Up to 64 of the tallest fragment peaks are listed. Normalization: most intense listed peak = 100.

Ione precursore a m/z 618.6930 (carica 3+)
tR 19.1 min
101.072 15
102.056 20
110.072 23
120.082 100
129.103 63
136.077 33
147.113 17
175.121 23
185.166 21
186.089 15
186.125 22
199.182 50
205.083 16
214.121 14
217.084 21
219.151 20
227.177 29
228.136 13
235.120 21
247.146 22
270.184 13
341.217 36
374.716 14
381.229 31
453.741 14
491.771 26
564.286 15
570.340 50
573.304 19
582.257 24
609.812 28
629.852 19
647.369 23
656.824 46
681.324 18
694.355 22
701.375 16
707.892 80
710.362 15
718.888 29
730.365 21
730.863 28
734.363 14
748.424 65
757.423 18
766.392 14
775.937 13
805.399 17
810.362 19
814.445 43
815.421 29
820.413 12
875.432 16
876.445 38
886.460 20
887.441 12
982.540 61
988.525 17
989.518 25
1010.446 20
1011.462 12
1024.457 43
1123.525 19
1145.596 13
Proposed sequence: LLNVGVIYPHPPHNKR, probability 99%
Precursor mass error: +7.9 ppm | Share of listed intensity explained: 34% | Bonds covered: 8 of 15 | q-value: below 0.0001 | Source protein: Protein tex (DEACI_0626, A0A8S0WX42) | Organism: Acididesulfobacillus acetoxydans | Measured neutral mass: 1853.057 Da
Peak labels:
mz,ion
110.072,imm H
136.077,imm Y
175.121,y1
199.182,a2
227.177,b2
270.184,int(GVI)
341.217,b3
374.716,y6^2
491.771,y8^2
573.304,y9^2
629.852,y10^2
707.892,y12^2
748.424,y6
757.423,y13^2
814.445,y14^2
982.540,y8
1145.596,y9

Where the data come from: The sample was prepared from Acididesulfobacillus acetoxydans. Experimental condition: strain: DSM 29876; material: cells; medium: anoxic basal medium with glycerol and yeast extract; time: mid-exponential phase; treatment: nitrate as electron acceptor (20 mM nitrate). Peptides were produced with trypsin as the protease. These are HCD spectra acquired on Orbitrap Exploris 480.